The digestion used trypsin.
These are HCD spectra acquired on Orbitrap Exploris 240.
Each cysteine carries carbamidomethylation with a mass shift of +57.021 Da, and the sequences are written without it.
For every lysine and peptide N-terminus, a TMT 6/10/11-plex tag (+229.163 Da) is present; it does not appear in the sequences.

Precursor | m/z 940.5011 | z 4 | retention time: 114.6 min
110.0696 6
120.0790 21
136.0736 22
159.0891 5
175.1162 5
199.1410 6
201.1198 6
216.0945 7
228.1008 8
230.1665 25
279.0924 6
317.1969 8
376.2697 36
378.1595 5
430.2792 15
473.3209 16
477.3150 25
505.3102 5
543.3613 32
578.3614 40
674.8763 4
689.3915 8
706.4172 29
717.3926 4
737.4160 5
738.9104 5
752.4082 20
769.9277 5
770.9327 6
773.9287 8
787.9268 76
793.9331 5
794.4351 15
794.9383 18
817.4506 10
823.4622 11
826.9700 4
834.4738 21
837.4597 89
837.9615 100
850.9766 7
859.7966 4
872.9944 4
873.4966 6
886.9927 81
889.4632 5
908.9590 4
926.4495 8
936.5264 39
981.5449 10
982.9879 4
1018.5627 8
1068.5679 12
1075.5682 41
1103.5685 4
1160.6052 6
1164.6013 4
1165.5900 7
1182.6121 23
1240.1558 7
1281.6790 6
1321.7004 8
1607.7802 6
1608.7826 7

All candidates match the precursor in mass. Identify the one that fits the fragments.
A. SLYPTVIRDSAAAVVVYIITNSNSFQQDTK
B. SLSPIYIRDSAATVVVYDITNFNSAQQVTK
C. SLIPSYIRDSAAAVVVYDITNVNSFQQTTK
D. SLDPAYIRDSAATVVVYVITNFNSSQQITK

C

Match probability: 99%
Labelled peaks: 120.0790 imm F; 136.0736 imm Y; 199.1410 int. VV; 216.0945 int. TN; 230.1665 whole tag; 279.0924 int. YD; 317.1969 b1; 376.2697 y1; 378.1595 int. VYD; 430.2792 b2; 477.3150 y2; 543.3613 b3; 578.3614 y3; 689.3915 y4-NH3; 706.4172 y4; 752.4082 b12^2; 787.9268 b13^2; 817.4506 y5-NH3; 834.4738 y5; 837.4597 b14^2; 837.9615 b14^2 iso1; 886.9927 b15^2; 936.5264 b16^2; 981.5449 y6; 1068.5679 y7; 1075.5682 b18^2; 1164.6013 y8-H2O; 1165.5900 y8-NH3; 1182.6121 y8; 1281.6790 y9